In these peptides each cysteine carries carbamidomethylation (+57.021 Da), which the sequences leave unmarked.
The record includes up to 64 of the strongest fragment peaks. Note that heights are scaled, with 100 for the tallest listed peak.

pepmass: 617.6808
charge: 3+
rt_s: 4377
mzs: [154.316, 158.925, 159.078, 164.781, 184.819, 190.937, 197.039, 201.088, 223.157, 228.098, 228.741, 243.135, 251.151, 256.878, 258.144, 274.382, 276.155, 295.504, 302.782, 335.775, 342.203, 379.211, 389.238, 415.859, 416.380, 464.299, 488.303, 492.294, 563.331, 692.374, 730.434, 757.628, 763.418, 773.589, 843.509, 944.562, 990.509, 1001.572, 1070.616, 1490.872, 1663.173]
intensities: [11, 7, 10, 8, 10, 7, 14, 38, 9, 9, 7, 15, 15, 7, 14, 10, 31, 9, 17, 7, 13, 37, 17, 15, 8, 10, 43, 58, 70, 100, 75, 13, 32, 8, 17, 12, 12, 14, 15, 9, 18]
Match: HLGAIAEASGTLLEVLEK
Certainty: confident
Modified residues: none; Elemental formula: C82H139N21O27; Monoisotopic mass: 1850.0149 Da; Explained intensity: 77%; Backbone bonds with an ion: 13 of 17; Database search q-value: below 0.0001
Annotated peaks:
692.374 → b7
730.434 → y6
563.331 → b6
492.294 → b5
488.303 → y4
201.088 → AE internal
379.211 → b4
763.418 → b8
276.155 → y2
843.509 → y7
389.238 → y3
251.151 → b2
1070.616 → y10-H2O
243.135 → LE internal
258.144 → y2-H2O
1001.572 → y9
342.203 → LEV internal
944.562 → y8
990.509 → b11-H2O
464.299 → a5
159.078 → AS internal
223.157 → a2

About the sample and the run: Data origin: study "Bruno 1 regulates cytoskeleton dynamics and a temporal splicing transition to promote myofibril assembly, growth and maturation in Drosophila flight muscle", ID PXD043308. The sample was prepared from Drosophila melanogaster. Conditions of this sample: material: flight muscle. Digestion was done with trypsin. Fragmentation: HCD; instrument: Q Exactive HF.